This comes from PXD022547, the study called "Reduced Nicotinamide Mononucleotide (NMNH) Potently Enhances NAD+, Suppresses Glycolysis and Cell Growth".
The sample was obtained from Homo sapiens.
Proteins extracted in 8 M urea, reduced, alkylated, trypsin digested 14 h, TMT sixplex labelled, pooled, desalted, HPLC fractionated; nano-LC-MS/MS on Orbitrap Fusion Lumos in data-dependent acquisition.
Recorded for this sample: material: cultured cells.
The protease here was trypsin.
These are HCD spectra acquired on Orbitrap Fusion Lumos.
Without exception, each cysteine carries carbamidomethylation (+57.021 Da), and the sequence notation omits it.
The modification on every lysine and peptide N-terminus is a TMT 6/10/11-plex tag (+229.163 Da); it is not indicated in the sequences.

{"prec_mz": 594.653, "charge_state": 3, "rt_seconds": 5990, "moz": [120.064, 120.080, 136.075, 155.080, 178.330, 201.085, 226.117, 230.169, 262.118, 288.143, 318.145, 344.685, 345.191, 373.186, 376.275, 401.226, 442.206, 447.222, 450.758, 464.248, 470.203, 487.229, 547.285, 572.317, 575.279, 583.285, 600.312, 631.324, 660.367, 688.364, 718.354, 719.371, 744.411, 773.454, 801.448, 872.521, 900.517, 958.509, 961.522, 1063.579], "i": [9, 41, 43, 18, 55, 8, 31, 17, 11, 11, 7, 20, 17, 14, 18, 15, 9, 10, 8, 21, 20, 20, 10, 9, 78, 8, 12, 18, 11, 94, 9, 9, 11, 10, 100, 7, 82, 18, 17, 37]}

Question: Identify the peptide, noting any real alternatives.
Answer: GCQLLVYPGAFNLT, probability 0.99

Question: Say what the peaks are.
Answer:
120.064  y1
120.080  imm(F)
136.075  imm(Y)
155.080  internal PG
226.117  internal PGA
230.169  whole tag
262.118  internal FN
318.145  internal YPG
373.186  internal PGAF
447.222  b2
487.229  internal PGAFN
547.285  a3
575.279  b3
600.312  internal PGAFNL
660.367  a4
688.364  b4
719.371  y7
773.454  a5
801.448  b5
872.521  a6
900.517  b6
1063.579  b7

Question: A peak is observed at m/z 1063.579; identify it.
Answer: The peak at m/z 1063.579 is assigned to b7, which represents the first 7 residues (GCQLLVY), charge 1+.

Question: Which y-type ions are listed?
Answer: y1 and y7.